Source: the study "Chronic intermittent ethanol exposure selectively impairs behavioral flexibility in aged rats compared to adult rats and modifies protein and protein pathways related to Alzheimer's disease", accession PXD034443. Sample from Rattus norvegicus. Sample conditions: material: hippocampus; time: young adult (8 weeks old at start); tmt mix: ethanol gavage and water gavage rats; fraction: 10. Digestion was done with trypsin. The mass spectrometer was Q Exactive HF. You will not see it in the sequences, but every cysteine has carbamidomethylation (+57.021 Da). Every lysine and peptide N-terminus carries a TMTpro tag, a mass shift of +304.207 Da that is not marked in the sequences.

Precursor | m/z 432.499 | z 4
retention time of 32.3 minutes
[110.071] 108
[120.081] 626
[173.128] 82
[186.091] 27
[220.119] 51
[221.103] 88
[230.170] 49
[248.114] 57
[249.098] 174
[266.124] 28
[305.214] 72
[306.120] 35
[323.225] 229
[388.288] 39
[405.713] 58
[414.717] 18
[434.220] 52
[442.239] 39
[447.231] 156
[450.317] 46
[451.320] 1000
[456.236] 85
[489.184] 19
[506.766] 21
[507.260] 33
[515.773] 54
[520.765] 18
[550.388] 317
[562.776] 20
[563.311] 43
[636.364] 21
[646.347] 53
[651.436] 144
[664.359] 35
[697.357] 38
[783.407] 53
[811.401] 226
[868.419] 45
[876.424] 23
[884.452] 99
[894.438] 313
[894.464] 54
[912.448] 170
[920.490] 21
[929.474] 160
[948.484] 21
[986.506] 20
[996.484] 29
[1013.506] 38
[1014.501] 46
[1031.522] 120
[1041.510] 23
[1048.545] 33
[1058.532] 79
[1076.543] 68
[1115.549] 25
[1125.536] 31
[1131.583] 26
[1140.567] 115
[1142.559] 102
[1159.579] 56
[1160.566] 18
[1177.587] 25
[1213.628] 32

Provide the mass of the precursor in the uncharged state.
Take the m/z, subtract 1.00728, multiply what remains by 4, and you get 1725.967 Da.

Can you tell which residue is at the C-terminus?
Lysine (K)

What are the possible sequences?
QHGSNTFTVK 99%

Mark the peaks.
451.320 = y1; 120.081 = imm. F; 550.388 = y2; 811.401 = b5-NH3; 912.448 = b6-NH3; 929.474 = b6; 651.436 = y3; 110.071 = imm. H; 456.236 = b6-H2O++; 1058.532 = b7-H2O; 305.214 = whole tag; 1076.543 = b7; 405.713 = b5-H2O++; 1159.579 = b8-H2O; 697.357 = b4-NH3; 1048.545 = a7; 1177.587 = b8; 414.717 = b5++; 1160.566 = b8-NH3